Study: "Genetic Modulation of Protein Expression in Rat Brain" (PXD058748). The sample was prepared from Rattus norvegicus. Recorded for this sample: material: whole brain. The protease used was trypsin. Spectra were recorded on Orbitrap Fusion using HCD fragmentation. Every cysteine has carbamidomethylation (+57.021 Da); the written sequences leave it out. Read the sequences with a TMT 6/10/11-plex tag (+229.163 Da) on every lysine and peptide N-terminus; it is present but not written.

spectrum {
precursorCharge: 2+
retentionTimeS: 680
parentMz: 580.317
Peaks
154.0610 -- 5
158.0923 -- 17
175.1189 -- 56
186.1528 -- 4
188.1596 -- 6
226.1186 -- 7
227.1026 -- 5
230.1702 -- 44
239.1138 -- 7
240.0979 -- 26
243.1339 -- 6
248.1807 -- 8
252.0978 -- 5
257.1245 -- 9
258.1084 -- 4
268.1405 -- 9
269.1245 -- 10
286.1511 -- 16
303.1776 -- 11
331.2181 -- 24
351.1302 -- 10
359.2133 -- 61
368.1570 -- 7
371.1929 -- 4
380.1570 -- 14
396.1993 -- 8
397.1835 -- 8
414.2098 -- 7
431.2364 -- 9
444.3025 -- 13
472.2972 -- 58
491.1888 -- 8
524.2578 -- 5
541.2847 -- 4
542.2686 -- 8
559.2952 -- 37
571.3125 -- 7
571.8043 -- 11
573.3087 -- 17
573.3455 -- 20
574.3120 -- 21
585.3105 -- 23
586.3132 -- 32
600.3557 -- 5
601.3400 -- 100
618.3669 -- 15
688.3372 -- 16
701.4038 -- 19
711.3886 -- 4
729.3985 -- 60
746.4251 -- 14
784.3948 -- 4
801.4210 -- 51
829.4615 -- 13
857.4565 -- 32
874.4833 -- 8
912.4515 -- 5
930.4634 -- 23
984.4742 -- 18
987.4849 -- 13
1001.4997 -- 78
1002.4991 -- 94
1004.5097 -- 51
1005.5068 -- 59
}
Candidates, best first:
  ELEQQQR: 0.99
Modifications: only the fixed ones
Matched intensity: 56%
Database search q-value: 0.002
Source protein: Protein piccolo (Pclo, Q9JKS6)
Protein's organism: Rattus norvegicus
Measured neutral mass: 1158.619 Da
Stretches of unproven order: none
Labelled peaks:
b3: 601.3400
b1: 359.2133
b4: 729.3985
b2: 472.2972
y1: 175.1189
y6: 801.4210
whole tag: 230.1702
y4: 559.2952
b5: 857.4565
EQ-H2O internal: 240.0979
a1: 331.2181
a3: 573.3455
a4: 701.4038
y1-NH3: 158.0923
y2-NH3: 286.1511
y5: 688.3372
a2: 444.3025
a5: 829.4615
y2: 303.1776
prec-NH3++: 571.8043
QQ internal: 257.1245
y3: 431.2364
y4-NH3: 542.2686
y3-NH3: 414.2098
prec-H2O++: 571.3125
LE internal: 243.1339
y6-NH3: 784.3948
LEQ internal: 371.1929
b4-H2O: 711.3886
EQ internal: 258.1084
y4-H2O: 541.2847